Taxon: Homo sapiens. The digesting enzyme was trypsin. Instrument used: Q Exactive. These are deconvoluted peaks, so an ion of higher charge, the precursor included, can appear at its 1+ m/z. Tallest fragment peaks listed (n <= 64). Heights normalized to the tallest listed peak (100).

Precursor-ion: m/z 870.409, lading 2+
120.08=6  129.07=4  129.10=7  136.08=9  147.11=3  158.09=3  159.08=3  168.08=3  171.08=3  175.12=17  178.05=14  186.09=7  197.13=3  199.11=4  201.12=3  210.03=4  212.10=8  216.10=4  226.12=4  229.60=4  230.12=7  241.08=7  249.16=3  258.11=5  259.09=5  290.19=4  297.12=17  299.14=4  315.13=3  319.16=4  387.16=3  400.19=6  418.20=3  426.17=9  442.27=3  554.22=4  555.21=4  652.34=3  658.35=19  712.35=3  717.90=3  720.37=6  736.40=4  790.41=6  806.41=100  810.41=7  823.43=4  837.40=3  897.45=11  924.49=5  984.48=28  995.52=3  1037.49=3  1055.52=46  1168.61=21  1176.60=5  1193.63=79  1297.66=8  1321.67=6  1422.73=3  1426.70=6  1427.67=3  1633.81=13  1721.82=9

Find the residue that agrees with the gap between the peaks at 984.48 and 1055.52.
The match is alanine (A): gap 71.04, residue mass 71.04.

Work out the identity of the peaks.
y1 +R (175.12), y5 (652.34), y7 +GT (810.41), y8 +S (897.45), y9 +S (984.48), y10 +A (1055.52), y11 +I (1168.61), y13 +EE (1426.70), b2 +QG (186.09), b2-H2O (168.08), b3-NH3 (297.12), b4-NH3 (426.17), b5-H2O (554.22), b5-NH3 (555.21), a2 (158.09), internal GQE (315.13), internal QEE (387.16), Imm-Y (136.08)

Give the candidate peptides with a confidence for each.
QGQEEIASSGTSYLNR - 0.99